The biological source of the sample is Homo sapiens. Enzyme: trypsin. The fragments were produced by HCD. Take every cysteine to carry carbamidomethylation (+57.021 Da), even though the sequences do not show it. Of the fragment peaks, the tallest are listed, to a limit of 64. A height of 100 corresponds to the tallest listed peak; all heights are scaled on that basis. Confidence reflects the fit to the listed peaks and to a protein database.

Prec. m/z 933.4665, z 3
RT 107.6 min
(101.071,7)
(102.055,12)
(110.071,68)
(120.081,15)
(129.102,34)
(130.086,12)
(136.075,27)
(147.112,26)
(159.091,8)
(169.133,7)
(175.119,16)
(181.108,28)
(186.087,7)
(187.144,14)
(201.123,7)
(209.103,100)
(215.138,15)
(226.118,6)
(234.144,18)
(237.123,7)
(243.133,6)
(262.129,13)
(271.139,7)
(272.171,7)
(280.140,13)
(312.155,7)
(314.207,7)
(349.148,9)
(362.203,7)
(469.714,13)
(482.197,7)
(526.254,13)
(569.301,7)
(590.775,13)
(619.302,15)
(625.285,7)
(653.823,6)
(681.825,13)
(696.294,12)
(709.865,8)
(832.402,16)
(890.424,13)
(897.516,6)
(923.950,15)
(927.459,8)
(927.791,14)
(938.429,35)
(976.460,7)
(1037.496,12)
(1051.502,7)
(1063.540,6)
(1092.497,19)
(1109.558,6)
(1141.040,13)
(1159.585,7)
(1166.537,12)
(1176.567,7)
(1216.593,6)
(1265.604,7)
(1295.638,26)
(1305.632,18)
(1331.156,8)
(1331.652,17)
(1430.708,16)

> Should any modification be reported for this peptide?
None.

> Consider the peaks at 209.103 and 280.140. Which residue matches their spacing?
A residue mass of 71.037, that of alanine (A), matches the observed gap of 71.037.

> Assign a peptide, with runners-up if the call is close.
HAASDVDLEIESLLNQQSTKEQQSK, almost certain

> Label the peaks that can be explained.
{"101.071": "Q immonium", "102.055": "E immonium", "110.071": "H immonium", "129.102": "y1-H2O", "130.086": "y1-NH3", "147.112": "y1", "181.108": "a2", "201.123": "internal SL", "209.103": "b2", "215.138": "internal LE-CO", "234.144": "y2", "237.123": "y4-NH3^2", "243.133": "internal LE", "262.129": "b3-H2O", "280.140": "b3", "314.207": "internal SLL", "362.203": "y3", "469.714": "b9^2", "482.197": "b5", "526.254": "b10^2", "590.775": "b11^2", "619.302": "y5", "625.285": "b12-H2O^2", "681.825": "b13-H2O^2", "696.294": "b7", "709.865": "y12^2", "927.459": "precursor-H2O^3", "927.791": "precursor-NH3^3", "1051.502": "b10", "1063.540": "y9", "1109.558": "y19^2", "1295.638": "y23^2", "1305.632": "y11", "1331.156": "y24^2", "1331.652": "y24^2 isotope"}

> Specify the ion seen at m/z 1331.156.
Peak at m/z 1331.156, assigned y24^2: the last 24 residues (AASDVDLEIESLLNQQSTKEQQSK), charge 2+.

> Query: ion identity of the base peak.
The peak at m/z 209.103 is the ion b2, which here means the first 2 residues (HA), charge 1+.

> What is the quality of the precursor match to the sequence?
With a calculated m/z of 933.4649, the error comes to +1.7 ppm.

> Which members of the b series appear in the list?
b2, b3, b5, b7, b9, b10 and b11.